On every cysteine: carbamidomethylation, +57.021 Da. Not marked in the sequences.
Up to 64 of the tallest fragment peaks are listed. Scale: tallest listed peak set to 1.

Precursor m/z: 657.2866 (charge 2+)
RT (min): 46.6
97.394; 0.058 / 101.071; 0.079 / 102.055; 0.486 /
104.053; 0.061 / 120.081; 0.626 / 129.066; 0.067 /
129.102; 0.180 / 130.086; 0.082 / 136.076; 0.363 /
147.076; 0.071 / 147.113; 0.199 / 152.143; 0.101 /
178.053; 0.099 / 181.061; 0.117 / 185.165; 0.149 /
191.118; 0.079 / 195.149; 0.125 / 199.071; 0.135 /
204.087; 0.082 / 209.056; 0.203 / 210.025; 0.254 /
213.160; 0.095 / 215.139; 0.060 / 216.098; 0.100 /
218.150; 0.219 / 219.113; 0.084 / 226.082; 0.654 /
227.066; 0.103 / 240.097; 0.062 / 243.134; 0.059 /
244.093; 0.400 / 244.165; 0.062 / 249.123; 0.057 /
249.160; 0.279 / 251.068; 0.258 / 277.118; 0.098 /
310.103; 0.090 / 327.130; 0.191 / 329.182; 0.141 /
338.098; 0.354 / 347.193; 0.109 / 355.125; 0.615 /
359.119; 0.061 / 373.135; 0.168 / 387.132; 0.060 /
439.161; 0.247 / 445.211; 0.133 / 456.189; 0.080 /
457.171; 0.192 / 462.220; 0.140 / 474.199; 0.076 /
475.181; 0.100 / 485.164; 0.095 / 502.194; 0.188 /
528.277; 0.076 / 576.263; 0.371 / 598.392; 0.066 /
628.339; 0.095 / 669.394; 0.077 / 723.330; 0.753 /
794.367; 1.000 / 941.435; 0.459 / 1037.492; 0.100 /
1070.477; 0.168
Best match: ENEFAFNDEAK, 0.99
Formula: C57H80N14O22 | Calculated mass: 1312.5572 Da | Mass error: +1.1 ppm | Explained intensity: 61% | Cleavages seen: 9 of 10 | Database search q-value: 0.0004 | From protein: inorganic diphosphatase (PLOB_00001325, A0ABN8Q2F2) | Location: 244-254 | Neutral mass: 1312.559 Da
Annotated peaks:
y1	147.11
y2	218.15
y3	347.19
y4	462.22
y5	576.26
y6	723.33
y7	794.37
y8	941.44
y9	1070.48
b2	244.09
b3	373.14
y1-H2O	129.10
y1-NH3	130.09
y3-H2O	329.18
b2-H2O	226.08
b2-NH3	227.07
b3-H2O	355.13
b4-H2O	502.19
a1	102.06
a2	216.10
int(FA-CO)	191.12
int(FA)	219.11
int(EF-CO)	249.12
int(EF)	277.12
int(NDE)	359.12
F immonium	120.08

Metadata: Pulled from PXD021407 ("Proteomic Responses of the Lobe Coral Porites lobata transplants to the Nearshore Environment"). Sample species: Porites lobata. The sample: material: coral fragment; extract: host S9 post-mitochondrial protein fraction, tryptic digest. Peptides were produced with trypsin as the protease. The spectra come from Q Exactive, and fragmentation was by HCD.